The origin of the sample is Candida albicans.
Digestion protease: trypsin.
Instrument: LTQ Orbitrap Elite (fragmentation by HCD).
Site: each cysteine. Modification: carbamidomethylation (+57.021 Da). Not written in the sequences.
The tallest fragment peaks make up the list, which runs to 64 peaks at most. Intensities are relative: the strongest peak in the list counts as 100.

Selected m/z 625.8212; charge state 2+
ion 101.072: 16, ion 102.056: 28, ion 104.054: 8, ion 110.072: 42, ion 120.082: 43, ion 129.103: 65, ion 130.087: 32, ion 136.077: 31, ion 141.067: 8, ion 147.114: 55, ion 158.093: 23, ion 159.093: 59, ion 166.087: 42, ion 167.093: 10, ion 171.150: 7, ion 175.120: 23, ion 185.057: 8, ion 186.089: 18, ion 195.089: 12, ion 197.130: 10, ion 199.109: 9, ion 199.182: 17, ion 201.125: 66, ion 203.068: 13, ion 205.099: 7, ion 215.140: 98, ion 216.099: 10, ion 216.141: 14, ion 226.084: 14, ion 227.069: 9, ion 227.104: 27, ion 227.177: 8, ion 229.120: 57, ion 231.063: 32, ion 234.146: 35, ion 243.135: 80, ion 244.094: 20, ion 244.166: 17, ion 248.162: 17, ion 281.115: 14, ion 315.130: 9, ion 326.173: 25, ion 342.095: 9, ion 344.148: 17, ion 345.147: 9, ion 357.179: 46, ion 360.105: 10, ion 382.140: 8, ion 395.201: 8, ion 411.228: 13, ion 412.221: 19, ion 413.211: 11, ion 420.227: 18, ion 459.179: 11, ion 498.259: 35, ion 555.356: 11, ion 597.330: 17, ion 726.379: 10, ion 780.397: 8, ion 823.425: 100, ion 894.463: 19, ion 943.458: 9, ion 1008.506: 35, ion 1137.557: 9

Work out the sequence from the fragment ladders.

Precursor record: m/z 625.8212 | charge 2+ | neutral mass 1249.628 Da.

Starting from water plus a proton (19.018), the y series reads from the C-terminus:
y1 147.114: +128.096 = K
y2 248.162: +101.048 = T
y3 411.228: +163.066 = Y
y4 498.259: +87.031 = S
y5 597.330: +99.071 = V
y6 726.379: +129.049 = E
y7 823.425: +97.046 = P
y8 894.463: +71.038 = A
y9 1008.506: +114.043 = N
y10 1137.557: +129.051 = E
The whole peptide (MH+) lies 113.08 above the last y ion, matching L/I

Take a proton (1.007) as the start and read the b series from the N-terminus:
b2 243.135: +242.128 = possibly E + L/I, or K + N
b3 357.179: +114.044 = N

The matching sequence is LENAPEVSYTK, which has a calculated mass of 1249.619 Da. Telling L from I takes more than these masses.

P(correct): 0.99
Annotated peaks:
823.425	y7
215.140	a2
243.135	b2
129.103	y1-H2O
147.114	y1
357.179	b3
498.259	y4
1008.506	y9
130.087	y1-NH3
136.077	immonium Y
102.056	immonium E
326.173	int(PEV)
412.221	y7^2
894.463	y8
248.162	y2
597.330	y5
411.228	y3
726.379	y6
1137.557	y10
315.130	int(ENA)